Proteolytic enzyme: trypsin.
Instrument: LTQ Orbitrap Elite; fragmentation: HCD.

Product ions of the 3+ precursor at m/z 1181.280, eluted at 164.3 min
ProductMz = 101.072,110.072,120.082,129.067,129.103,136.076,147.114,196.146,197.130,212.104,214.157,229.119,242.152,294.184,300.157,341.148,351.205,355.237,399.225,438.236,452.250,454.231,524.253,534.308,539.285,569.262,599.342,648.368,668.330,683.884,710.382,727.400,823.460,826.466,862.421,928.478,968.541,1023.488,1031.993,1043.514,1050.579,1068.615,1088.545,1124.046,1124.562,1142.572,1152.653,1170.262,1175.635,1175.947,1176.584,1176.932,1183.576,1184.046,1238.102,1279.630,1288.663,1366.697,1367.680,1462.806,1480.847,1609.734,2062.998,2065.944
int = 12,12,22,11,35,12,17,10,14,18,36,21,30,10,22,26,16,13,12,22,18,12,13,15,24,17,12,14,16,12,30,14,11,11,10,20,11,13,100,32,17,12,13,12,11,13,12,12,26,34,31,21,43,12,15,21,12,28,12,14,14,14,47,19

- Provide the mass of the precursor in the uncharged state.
  It comes to 3540.818 Da, via (m/z − 1.00728) × 3.

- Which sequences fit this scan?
  #1 QILDKELQVVEAIPNELDQSHVDFLETSGFK 99%

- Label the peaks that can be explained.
  101.072 a1; 110.072 immonium H; 120.082 immonium F; 129.103 y1-H2O; 147.114 y1; 212.104 PN internal; 214.157 a2; 229.119 LD internal; 242.152 b2; 294.184 y2; 300.157 VEA internal; 341.148 PNE internal; 351.205 y3; 355.237 b3; 399.225 VVEA internal; 438.236 y4; 452.250 b4-H2O; 454.231 IPNE internal; 534.308 b9 2+; 539.285 y5; 569.262 PNELD internal; 648.368 b11 2+; 668.330 y6; 683.884 b12 2+; 710.382 b6-NH3; 727.400 b6; 823.460 b7-NH3; 928.478 y8; 968.541 b8; 1023.488 y18-NH3 2+; 1031.993 y18 2+; 1043.514 y9; 1050.579 b9-NH3; 1088.545 y19 2+; 1124.046 y20 2+; 1124.562 y10-H2O; 1142.572 y10; 1238.102 y22 2+; 1279.630 y11; 1462.806 b13-NH3; 1609.734 y14; 2062.998 y18

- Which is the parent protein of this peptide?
  Mam33p (MAM33, A0A1D8PRG4), residues 61 to 91.

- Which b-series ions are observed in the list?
  b2, b3, b6, b8, b9, b11 and b12.